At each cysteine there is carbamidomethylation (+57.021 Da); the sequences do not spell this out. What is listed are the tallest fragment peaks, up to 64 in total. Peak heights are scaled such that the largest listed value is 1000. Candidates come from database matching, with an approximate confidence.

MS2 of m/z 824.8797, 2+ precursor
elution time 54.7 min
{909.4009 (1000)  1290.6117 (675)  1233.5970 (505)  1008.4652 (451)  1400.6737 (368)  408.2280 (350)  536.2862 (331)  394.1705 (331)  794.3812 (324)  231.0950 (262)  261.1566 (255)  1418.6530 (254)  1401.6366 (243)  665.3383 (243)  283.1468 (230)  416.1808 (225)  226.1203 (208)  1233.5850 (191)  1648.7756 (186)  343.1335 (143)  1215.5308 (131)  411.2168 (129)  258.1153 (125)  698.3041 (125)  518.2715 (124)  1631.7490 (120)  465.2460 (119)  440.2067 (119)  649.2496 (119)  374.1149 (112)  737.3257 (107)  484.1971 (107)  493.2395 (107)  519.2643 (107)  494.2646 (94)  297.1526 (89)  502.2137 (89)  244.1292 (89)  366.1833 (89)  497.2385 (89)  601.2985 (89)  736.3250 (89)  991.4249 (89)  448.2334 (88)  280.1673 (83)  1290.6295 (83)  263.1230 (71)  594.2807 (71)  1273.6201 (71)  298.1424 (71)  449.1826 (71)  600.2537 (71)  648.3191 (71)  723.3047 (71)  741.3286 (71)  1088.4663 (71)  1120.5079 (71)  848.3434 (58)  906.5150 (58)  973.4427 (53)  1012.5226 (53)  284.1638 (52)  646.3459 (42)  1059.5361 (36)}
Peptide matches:
1. TEQGPQVDEEQFNK	99%
Modifications: none | Calculated monoisotopic mass: 1647.7376 Da | Mass error: +4.4 ppm | From protein: aldehyde dehydrogenase (NAD(+)) (aldh2.L, Q6DCT5) | Position in protein: 360-373
Assignments:
mz,ion
909.4009,y7
1290.6117,y11
1008.4652,y8
1400.6737,y12-H2O
408.2280,y3
536.2862,y4
794.3812,y6
231.0950,b2
261.1566,y2
1418.6530,y12
1401.6366,y12-NH3
665.3383,y5
416.1808,b4
226.1203,int(PQ)
1233.5850,y10
698.3041,int(PQVDEE)
519.2643,y4-NH3
244.1292,y2-NH3
991.4249,y8-NH3

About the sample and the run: Material from Xenopus laevis was analysed. Sample details: material: chromatin immunoprecipitate from sperm nuclei replicated in egg extract; extract: formaldehyde cross-linked chromatin immunoprecipitation, in-gel tryptic digest. Cleaved with trypsin. Spectra from TripleTOF 4600.